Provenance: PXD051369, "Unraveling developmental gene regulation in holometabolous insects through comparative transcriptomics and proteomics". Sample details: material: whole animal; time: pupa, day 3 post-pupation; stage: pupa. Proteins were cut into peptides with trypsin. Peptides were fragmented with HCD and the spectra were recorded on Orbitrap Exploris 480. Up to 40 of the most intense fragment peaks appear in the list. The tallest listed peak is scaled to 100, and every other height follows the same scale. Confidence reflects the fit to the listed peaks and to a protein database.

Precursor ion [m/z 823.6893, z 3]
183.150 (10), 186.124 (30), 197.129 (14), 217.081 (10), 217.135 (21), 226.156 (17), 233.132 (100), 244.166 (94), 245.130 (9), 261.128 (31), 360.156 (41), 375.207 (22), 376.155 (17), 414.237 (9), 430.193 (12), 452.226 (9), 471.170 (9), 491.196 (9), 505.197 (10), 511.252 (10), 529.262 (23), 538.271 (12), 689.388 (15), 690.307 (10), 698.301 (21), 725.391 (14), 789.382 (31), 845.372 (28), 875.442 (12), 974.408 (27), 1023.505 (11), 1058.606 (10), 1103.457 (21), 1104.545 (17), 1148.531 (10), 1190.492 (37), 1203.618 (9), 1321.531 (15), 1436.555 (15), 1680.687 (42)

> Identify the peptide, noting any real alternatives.
M(ox)LDEGKVPFDMSEEFC(cam)YMPK (prob. 0.99)

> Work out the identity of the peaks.
mz,ion
186.124,GK internal
197.129,b(2)-CH4SO
217.081,SE internal
217.135,PF-CO internal
226.156,y(2)-H2O
233.132,a(2)
244.166,y(2)
245.130,PF internal
261.128,b(2)
360.156,PFD internal
375.207,y(3)
376.155,b(3)
414.237,EGKV internal
430.193,DEGK internal
471.170,FC(cam)Y internal
491.196,PFDM internal
505.197,b(4)
538.271,y(4)
698.301,y(5)
789.382,b(7)
845.372,y(6)
974.408,y(7)
1103.457,y(8)
1148.531,b(10)
1190.492,y(9)
1321.531,y(10)
1436.555,y(11)
1680.687,y(13)
Further peaks fit a co-eluting peptide: LNHSPFNVNIEVDSNVASDAVVK, charge 3, m/z 823.42; its peaks: b(4) 452.226, y(7) 689.388, b(9) 1023.505, y(12) 1203.618